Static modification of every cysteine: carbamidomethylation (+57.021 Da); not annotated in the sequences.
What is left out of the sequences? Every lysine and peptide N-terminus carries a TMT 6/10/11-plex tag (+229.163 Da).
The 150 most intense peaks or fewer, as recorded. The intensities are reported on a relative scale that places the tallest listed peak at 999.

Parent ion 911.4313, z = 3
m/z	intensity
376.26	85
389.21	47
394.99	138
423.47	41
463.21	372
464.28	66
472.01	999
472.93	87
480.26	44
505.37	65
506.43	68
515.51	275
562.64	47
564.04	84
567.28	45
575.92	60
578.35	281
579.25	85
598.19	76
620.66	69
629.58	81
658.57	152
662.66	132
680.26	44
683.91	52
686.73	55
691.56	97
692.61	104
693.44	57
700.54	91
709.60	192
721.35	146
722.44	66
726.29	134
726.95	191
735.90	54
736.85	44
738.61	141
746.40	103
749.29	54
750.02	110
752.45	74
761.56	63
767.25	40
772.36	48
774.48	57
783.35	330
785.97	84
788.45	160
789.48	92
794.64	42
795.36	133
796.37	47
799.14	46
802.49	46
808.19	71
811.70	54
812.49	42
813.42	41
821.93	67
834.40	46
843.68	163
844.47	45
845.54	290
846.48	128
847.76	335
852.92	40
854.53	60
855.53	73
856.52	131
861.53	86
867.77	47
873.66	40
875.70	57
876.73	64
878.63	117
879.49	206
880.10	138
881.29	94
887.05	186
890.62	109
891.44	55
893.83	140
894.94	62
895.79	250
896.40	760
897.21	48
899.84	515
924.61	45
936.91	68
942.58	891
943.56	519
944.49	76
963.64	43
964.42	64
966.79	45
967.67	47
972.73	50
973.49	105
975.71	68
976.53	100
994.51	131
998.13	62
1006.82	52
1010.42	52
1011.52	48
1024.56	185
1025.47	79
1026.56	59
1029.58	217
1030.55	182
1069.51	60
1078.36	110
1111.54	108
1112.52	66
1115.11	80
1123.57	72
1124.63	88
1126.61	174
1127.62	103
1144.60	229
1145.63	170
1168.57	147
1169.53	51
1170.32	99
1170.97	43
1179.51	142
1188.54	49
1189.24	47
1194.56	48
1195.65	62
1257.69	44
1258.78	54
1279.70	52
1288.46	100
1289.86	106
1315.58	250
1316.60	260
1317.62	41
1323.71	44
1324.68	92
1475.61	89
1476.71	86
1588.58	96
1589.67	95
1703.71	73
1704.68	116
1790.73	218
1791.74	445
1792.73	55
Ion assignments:
y1+: 376.26
y2+: 463.21
y3+: 578.35
y4+: 691.56
y5+: 788.45
y5++: 394.99
y6+: 845.54
y7+: 942.58
y7++: 472.01
y8+: 1029.58
y8++: 515.51
y9+: 1144.60
y10+: 1257.69
y10++: 629.58
y11++: 709.60
y12++: 783.35
b3+: 505.37
b5+: 721.35
b8+: 1024.56
b9+: 1111.54
b10+: 1168.57
b11+: 1315.58
b11++: 658.57
b12+: 1475.61
b12++: 738.61
b13+: 1588.58
b14+: 1703.71
b15+: 1790.73
b15++: 895.79
b21++: 1179.51
y7-H2O+: 924.61
y11-H2O++: 700.54
b13-H2O++: 785.97
b15-H2O++: 887.05
y9-H2O+ or b20-H2O++: 1126.61
y2+ 13C: 464.28
y3+ 13C: 579.25
b5+ 13C: 722.44
y5+ 13C: 789.48
y6+ 13C: 846.48
y7+ 13C: 943.56
b8+ 13C: 1025.47
b9+ 13C: 1112.52
y9+ 13C: 1145.63
b10+ 13C: 1169.53
b11+ 13C: 1316.60
b12+ 13C: 1476.71
b13+ 13C: 1589.67
Leading candidate: MGSSESTDSGFCLDSPGPLDSK (99%)
PTMs: only the fixed ones
Monoisotopic mass: 2731.2723 Da
Matched intensity: 49%
Protein match: M-phase inducer phosphatase 1 (CDC25A, P30304)
Position in protein: 74-95
Taxon: Homo sapiens
Stretches of unproven order: M1-S3, S4-E5, S6-D8

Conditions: Taxonomy: Homo sapiens. Sample conditions: run type: fraction series; strain: Jurkat; material: cells; health: T-cell acute lymphoblastic leukemia cell line; time: 4 hours; tmt channels: vehicle (DMSO) x3, ALV1 1 µM, ALV2 1 µM; fraction: 7. Protein digestion was performed with trypsin. The instrument in this experiment was Orbitrap Fusion Lumos; ions were fragmented by CID. Low-resolution MS/MS; allow 0.5 m/z on fragment masses.